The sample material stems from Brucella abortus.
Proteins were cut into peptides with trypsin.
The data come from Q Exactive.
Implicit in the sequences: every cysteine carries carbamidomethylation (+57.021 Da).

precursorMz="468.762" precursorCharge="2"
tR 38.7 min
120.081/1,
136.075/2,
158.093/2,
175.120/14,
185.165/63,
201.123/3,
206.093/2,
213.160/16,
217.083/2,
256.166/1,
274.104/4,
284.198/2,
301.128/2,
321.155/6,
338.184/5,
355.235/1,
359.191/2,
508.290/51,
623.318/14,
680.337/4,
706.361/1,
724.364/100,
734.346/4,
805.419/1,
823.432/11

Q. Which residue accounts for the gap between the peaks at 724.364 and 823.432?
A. A difference of 99.068 is observed; it matches valine (V), residue mass 99.068.

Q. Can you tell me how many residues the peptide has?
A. Number of residues: 8.

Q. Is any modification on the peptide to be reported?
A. No, none.

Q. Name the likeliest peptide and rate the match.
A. LVTDGLYR
Confidence: 99%

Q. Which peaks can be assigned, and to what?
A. 136.075 (imm. Y), 158.093 (y1-NH3+), 175.120 (y1+), 185.165 (a2+), 201.123 (int VT), 213.160 (b2+), 217.083 (int TD), 274.104 (int TDG), 321.155 (y2-NH3+), 338.184 (y2+), 508.290 (y4+), 623.318 (y5+), 706.361 (y6-H2O+), 724.364 (y6+), 805.419 (y7-H2O+), 823.432 (y7+)

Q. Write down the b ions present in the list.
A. b2.

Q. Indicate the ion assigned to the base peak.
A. The peak at m/z 724.364 belongs to y6+, i.e. the last 6 residues (TDGLYR), charge 1+.

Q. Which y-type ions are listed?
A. y1, y2, y4, y5, y6 and y7.